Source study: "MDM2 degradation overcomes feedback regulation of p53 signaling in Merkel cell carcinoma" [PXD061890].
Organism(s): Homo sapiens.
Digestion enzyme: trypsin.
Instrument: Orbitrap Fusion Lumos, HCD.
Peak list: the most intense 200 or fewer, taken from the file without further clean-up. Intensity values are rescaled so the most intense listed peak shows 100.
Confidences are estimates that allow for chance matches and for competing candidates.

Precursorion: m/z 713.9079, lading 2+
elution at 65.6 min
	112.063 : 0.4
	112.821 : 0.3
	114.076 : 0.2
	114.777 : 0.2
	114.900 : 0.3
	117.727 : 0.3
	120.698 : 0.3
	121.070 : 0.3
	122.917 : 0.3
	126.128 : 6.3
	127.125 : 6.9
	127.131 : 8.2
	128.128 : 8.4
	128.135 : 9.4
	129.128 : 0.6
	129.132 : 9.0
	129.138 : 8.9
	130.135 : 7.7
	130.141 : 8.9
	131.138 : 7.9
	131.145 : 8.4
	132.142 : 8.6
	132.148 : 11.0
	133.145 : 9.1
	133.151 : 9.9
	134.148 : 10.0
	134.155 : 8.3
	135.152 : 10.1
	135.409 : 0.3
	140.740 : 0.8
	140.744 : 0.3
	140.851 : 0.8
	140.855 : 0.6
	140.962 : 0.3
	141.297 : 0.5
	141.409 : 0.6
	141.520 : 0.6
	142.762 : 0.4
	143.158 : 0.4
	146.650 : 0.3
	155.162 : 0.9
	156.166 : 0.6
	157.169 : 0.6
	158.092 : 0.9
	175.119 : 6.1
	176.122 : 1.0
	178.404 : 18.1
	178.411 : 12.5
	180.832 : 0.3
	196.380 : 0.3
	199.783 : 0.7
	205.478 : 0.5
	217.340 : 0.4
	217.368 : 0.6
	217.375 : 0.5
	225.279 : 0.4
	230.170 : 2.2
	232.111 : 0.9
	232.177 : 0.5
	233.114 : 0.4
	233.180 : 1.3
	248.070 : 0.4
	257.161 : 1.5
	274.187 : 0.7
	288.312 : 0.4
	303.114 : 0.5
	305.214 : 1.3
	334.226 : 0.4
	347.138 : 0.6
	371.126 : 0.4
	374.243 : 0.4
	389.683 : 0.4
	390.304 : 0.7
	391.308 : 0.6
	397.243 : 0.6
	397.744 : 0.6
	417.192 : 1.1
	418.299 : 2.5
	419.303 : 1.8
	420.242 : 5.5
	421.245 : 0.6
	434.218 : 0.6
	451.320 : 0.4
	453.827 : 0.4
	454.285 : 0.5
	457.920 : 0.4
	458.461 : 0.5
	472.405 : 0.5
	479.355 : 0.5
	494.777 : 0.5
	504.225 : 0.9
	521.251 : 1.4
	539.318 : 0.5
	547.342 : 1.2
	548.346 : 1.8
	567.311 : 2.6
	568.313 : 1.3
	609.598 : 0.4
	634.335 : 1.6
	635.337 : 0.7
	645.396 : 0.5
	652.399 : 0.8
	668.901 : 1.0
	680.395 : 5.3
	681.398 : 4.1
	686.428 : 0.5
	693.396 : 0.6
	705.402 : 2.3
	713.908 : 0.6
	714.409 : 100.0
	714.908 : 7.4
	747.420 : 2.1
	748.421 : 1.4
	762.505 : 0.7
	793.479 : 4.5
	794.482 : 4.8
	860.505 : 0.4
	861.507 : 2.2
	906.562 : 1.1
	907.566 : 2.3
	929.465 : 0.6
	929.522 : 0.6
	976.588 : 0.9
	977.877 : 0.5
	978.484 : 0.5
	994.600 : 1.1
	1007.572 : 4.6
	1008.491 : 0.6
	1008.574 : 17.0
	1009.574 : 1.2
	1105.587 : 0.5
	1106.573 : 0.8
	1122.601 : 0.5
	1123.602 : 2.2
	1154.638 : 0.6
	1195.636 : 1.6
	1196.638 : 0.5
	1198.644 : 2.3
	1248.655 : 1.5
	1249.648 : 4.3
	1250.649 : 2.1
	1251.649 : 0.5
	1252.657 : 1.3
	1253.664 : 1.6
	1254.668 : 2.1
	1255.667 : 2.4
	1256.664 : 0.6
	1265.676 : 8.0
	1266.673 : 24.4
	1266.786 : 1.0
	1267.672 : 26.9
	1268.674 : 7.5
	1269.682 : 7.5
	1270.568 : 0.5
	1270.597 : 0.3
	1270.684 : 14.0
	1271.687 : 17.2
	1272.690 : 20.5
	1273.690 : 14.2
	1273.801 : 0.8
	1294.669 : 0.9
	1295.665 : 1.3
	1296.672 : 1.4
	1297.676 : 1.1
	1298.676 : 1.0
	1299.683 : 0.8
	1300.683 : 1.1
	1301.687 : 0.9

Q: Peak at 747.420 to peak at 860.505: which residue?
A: Measured gap 113.085 versus residue mass 113.084: a match to leucine or isoleucine (L/I).

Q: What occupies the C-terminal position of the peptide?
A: That is arginine (R).

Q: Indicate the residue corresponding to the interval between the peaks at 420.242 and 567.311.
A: The difference is 147.069, which corresponds to phenylalanine (F), residue mass 147.068.

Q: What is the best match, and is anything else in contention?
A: [TMTpro]-DFIILSC[Carbamidomethyl]VR [99%]

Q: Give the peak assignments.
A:
126.128 → reporter
127.125 → reporter
127.131 → reporter
128.128 → reporter
128.135 → reporter
129.128 → reporter
129.132 → reporter
129.138 → reporter
130.135 → reporter
130.141 → reporter
131.138 → reporter
131.145 → reporter
132.142 → reporter
132.148 → reporter
133.145 → reporter
133.151 → reporter
134.148 → reporter
134.155 → reporter
135.152 → reporter
158.092 → y1-NH3
175.119 → y1
176.122 → y1 iso1
257.161 → y2-NH3
274.187 → y2
305.214 → whole tag
417.192 → y3-NH3
420.242 → b1
421.245 → b1 iso1
434.218 → y3
504.225 → y4-NH3
521.251 → y4
539.318 → a2
567.311 → b2
568.313 → b2 iso1
634.335 → y5
635.337 → y5 iso1
652.399 → a3
680.395 → b3
681.398 → b3 iso1
713.908 → p^2+
747.420 → y6
748.421 → y6 iso1
793.479 → b4
860.505 → y7
906.562 → b5
1007.572 → y8

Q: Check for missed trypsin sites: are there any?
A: Missed cleavages: none.

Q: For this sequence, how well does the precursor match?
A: The m/z calculates to 713.9060, so the error is +2.7 ppm.

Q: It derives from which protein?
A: Regulator of nonsense transcripts 1 (UPF1, Q92900), residues 846 to 854.